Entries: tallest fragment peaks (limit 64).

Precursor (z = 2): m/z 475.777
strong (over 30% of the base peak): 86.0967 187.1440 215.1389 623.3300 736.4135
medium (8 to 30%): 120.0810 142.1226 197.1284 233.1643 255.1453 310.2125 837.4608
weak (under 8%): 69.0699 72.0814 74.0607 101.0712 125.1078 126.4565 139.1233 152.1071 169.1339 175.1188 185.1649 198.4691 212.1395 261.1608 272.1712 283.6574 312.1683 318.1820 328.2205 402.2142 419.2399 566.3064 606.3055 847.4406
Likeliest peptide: LTIFGFPR [confident, 98%]
Monoisotopic mass: 949.5385 Da; Share of listed intensity explained: 91%; Bonds covered: 6 of 7; Protein match: Carboxylesterase type B domain-containing protein (SMACR_05619, A0A8S8ZQJ7); Protein's organism: Sordaria macrospora; Precursor neutral mass: 949.539 Da; Order taken from the database: F4-G5
Peak assignments: 74.06 is imm(T), 86.10 is imm(L/I), 120.08 is imm(F), 175.12 is y1, 187.14 is a2, 197.13 is b2-H2O, 215.14 is b2, 233.16 is internal IF-CO, 255.15 is y2-NH3, 261.16 is internal IF, 272.17 is y2, 310.21 is b3-H2O, 312.17 is y5++, 318.18 is internal IFG, 328.22 is b3, 402.21 is y3-NH3, 419.24 is y3, 606.31 is y5-NH3, 623.33 is y5, 736.41 is y6, 837.46 is y7

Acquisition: Biological source: Sordaria macrospora. Sample conditions: strain: R19027 (wild type); genotype: wild type; genome: PRJNA391581; material: mycelium; time: 7 days; medium: BMM liquid medium; method: trypsin digestion, pH 8. Cleaved with trypsin.